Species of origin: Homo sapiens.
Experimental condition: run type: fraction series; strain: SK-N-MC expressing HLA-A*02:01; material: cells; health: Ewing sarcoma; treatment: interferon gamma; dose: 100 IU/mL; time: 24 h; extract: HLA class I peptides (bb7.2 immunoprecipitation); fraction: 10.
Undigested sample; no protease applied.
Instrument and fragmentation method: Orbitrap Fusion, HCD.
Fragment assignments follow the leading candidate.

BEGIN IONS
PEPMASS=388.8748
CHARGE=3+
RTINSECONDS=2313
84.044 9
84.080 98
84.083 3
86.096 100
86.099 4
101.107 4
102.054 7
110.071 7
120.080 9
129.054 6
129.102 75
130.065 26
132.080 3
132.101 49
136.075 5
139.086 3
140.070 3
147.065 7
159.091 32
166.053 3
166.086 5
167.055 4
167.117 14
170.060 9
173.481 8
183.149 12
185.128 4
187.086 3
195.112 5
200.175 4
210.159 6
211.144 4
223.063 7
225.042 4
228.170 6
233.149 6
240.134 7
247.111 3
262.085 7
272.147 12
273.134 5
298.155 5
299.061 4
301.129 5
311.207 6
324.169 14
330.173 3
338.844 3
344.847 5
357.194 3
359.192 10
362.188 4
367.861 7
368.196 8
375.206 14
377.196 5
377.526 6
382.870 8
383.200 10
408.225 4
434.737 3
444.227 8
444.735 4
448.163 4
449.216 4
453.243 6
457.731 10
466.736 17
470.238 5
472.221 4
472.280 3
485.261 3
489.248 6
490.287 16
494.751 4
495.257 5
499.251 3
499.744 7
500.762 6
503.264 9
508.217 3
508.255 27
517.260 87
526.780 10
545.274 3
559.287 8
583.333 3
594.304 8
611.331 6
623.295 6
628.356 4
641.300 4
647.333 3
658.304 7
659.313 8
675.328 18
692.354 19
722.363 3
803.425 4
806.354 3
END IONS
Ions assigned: 84.04 = imm(E-H2O) | 84.08 = imm(K-NH3) | 86.10 = imm(L/I) | 101.11 = a1 | 102.05 = imm(E) | 132.10 = y1 | 159.09 = imm(W) | 200.18 = a2 | 210.16 = b2-H2O | 211.14 = b2-NH3 | 228.17 = b2 | 233.15 = y2 | 247.11 = internal VM(+15.99) | 262.09 = internal M(+15.99)N | 273.13 = internal NW-CO | 301.13 = internal NW | 311.21 = b3-CH4SO | 330.17 = y5-NH3++ | 357.19 = b3-H2O | 359.19 = internal KET | 362.19 = y3 | 375.21 = b3 | 382.87 = p-H2O+++ | 383.20 = p-NH3+++ | 444.23 = internal WKE | 448.16 = internal M(+15.99)NW | 457.73 = b7-H2O++ | 466.74 = b7++ | 472.22 = b4-NH3 | 472.28 = y4-H2O | 489.25 = b4 | 490.29 = y4 | 508.26 = b8-H2O++ | 517.26 = b8++ | 545.27 = internal WKET | 611.33 = b5-CH4SO | 647.33 = a5 | 658.30 = b5-NH3 | 675.33 = b5 | 803.43 = b6
Possible peptides:
#1 KVM(+15.99)NWKETL - 0.99
PTMs: oxidation on M3 | Formula: C52H85N13O15S | Calculated mass: 1163.6009 Da | Error: +1.4 ppm | Cleavages seen: 7 of 8 | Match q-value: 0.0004 | Measured neutral mass: 1163.603 Da | Order not shown by the fragments: K1-V2